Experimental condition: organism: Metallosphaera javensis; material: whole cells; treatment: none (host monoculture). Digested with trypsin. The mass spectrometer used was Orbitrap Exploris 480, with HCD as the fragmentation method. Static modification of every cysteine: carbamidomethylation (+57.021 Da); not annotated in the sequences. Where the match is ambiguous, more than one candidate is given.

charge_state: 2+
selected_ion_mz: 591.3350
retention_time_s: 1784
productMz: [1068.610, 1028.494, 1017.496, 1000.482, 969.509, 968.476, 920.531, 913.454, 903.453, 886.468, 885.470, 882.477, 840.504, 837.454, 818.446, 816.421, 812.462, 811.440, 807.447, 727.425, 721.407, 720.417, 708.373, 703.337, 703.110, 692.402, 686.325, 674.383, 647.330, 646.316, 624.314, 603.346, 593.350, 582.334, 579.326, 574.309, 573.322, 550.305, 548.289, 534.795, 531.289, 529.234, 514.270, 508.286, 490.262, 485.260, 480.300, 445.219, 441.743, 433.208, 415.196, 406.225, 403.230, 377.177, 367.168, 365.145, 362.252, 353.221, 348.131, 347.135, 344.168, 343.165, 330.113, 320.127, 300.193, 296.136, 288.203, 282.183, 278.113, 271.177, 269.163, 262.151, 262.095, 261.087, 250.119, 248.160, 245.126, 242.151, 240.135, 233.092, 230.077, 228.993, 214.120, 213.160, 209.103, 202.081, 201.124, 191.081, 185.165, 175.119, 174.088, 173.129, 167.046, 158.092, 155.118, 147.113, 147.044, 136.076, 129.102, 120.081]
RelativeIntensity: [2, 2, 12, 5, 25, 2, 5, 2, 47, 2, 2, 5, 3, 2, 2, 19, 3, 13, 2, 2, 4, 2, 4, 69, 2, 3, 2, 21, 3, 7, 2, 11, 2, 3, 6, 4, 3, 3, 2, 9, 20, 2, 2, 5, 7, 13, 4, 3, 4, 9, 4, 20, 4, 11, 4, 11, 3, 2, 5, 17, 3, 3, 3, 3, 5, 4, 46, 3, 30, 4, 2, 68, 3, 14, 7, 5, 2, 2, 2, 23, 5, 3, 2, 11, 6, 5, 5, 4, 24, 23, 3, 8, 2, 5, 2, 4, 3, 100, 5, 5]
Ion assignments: 158.092 y1-17, 175.119 y1, 185.165 a2, 213.160 b2, 245.126 y2-17, 262.151 y2, 282.183 b3-18, 296.136 SAH internal, 300.193 b3, 353.221 b4-18, 377.177 y3, 406.225 y7^2, 441.743 y8^2, 485.260 y9^2, 490.262 y4, 508.286 b5, 534.795 y10^2, 579.326 b6, 582.334 precursor-18^2, 603.346 y5, 674.383 y6, 692.402 b7, 811.440 y7, 882.477 y8, 920.531 b9, 969.509 y9
Leading candidate: IVSAHALLN[Deamidated]SR (very strong, 99%)
Mods: deamidation on N9 | Molecular formula: C51H88N16O16 | Calculated mass: 1180.6564 Da | Bonds covered: 10 of 10 | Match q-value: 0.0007 | Order taken from the database: none